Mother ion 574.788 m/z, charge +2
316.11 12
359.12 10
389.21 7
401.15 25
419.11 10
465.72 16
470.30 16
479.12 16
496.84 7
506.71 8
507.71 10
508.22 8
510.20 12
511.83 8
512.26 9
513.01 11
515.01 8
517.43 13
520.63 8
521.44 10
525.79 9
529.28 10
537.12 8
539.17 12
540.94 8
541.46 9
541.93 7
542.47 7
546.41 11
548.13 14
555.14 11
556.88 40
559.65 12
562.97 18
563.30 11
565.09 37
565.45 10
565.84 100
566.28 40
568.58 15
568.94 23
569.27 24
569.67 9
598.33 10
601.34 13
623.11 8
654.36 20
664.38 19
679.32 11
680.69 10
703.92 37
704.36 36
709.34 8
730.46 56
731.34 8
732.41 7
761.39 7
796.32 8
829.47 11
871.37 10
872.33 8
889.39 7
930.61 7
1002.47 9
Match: DCTVEMPILK [confident, 99%]
Elemental formula: C49H85N11O16S2
Calculated mass: 1147.5617 Da
Intensity explained: 34%
Bonds covered: 8 of 9
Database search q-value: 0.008
Residues the ladder does not order: P7-I8
Ion assignments:
470.30: y4
601.34: y5 +M
730.46: y6 +E
829.47: y7 +V
930.61: y8 +T
465.72: y8++
517.43: y9++ +C
419.11: b4
548.13: b5 +E
679.32: b6 +M
889.39: b8 +PI
1002.47: b9 +L
508.22: y9-H2O++
401.15: b4-H2O
871.37: b8-H2O
565.84: parent-H2O++
731.34: y6 isotope

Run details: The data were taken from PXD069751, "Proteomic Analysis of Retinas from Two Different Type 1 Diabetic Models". The sample analysed here came from Mus musculus. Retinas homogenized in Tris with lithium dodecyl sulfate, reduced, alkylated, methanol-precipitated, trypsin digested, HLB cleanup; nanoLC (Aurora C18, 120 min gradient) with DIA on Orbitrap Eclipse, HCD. Recorded for this sample: material: retina. The protein sample was treated with trypsin for digestion. Fragment spectra were generated by CID and measured on Orbitrap Eclipse. The fragment scans are low resolution (about ±0.5 m/z).